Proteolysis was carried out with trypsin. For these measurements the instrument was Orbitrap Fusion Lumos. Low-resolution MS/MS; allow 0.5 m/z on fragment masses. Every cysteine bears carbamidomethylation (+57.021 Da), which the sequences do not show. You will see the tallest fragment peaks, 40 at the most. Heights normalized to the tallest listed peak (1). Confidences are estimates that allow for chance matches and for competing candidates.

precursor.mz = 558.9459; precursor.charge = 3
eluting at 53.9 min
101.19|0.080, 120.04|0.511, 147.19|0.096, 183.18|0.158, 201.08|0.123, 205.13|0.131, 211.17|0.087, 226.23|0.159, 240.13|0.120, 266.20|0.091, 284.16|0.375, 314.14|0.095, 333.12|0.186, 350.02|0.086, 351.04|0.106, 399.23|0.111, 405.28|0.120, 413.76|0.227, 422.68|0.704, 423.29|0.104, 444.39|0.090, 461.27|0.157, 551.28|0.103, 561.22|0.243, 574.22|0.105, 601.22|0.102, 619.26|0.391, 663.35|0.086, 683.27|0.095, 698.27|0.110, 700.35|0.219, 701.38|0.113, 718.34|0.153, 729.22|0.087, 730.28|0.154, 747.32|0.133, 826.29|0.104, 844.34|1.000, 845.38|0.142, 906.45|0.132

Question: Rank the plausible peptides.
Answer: FGQQLGSLPQGYDHK (99%)

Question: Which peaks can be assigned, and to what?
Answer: y1 (147.19); y2 (284.16); y3 (399.23); y5 (619.26); y6 (747.32); y7 (844.34); y7^2 (422.68); y10^2 (551.28); b2 (205.13); b3 (333.12); b4 (461.27); b5 (574.22); b7 (718.34); y2-18 (266.20); y5-18 (601.22); y6-17 (730.28); y7-18^2 (413.76); b7-18 (700.35); imm F (120.04); b7-18 M+1 (701.38); y7 M+1 (845.38)